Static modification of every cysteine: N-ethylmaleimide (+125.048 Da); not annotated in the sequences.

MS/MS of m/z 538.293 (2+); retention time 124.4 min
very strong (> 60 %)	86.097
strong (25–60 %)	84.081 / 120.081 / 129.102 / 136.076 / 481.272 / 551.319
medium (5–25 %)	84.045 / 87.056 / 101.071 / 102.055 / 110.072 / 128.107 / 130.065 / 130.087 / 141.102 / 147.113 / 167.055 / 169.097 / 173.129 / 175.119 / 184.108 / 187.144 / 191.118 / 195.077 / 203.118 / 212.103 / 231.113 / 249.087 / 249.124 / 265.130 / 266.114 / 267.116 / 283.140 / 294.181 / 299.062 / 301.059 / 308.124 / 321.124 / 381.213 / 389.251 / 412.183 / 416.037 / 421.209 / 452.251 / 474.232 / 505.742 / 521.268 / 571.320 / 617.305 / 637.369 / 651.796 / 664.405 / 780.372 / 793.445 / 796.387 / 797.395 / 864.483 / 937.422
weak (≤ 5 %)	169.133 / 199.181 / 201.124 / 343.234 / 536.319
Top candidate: NPAEIVASFK (almost certain)
Modifications: none
Molecular formula: C49H78N12O15
Calculated monoisotopic mass: 1074.5710 Da
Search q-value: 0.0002
Protein: Lysine-specific demethylase 5 (Kdm5, Q9VMJ7)
Species: Drosophila melanogaster
Observed mass: 1074.571 Da
What each peak is: y1 (147.113) | y2 (294.181) | y3 (381.213) | y4 (452.251) | y5 (551.319) | y6 (664.405) | y7 (793.445) | y8 (864.483) | y9²⁺ (481.272) | b2 (212.103) | b3 (283.140) | b4 (412.183) | y1-H2O (129.102) | y1-NH3 (130.087) | b2-NH3 (195.077) | b3-H2O (265.130) | b3-NH3 (266.114) | a1 (87.056) | a2 (184.108) | int PA-CO (141.102) | int PA (169.097) | Imm-E-H2O (84.045) | Imm-K-NH3 (84.081) | Imm-L/I (86.097) | Imm-E (102.055) | Imm-F (120.081)

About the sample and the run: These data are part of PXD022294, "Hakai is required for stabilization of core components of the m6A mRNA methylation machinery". Sample species: Drosophila melanogaster. Sample conditions: strain: S2R+; material: cells; genotype: control knockdown (lacZ dsRNA). The proteins underwent trypsin digestion. Instrument: Q Exactive Plus (fragmentation by HCD).